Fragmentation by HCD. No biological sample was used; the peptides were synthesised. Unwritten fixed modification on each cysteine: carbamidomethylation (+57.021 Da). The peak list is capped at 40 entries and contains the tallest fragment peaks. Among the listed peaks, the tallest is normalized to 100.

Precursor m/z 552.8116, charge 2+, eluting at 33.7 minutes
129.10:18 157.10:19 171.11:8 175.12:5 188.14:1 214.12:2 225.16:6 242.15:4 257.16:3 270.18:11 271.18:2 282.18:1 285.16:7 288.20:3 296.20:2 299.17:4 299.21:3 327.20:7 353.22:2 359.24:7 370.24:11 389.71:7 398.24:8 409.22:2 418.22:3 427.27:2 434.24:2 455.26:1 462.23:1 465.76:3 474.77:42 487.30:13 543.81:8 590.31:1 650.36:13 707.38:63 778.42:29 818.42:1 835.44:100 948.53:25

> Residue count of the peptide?
Residue count: 11.

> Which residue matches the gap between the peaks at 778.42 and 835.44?
Between the peaks lies a gap of 57.02, matching glycine (G), for which the residue mass is 57.02.

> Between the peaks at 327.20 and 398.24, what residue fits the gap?
The residue mass of alanine (A) is 71.04, which matches the gap of 71.04.

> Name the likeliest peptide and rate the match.
GVLGAGYQALR
How sure: 0.99

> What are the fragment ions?
175.12 = y1, 288.20 = y2, 359.24 = y3, 487.30 = y4, 650.36 = y5, 707.38 = y6, 778.42 = y7, 389.71 = y7^2, 835.44 = y8, 418.22 = y8^2, 948.53 = y9, 474.77 = y9^2, 157.10 = b2, 270.18 = b3, 327.20 = b4, 398.24 = b5, 455.26 = b6, 271.18 = y2-17, 818.42 = y8-17, 129.10 = a2, 299.21 = a4, 370.24 = a5, 427.27 = a6, 543.81 = precursor-18^2, 171.11 = int(LG), 242.15 = int(LGA), 299.17 = int(LGAG)

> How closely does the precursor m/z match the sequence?
The m/z should be 552.8116 in theory, so the error is -0.1 ppm.

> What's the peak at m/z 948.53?
The peak at m/z 948.53 comes from y9, that is, the last 9 residues (LGAGYQALR), charge 1+.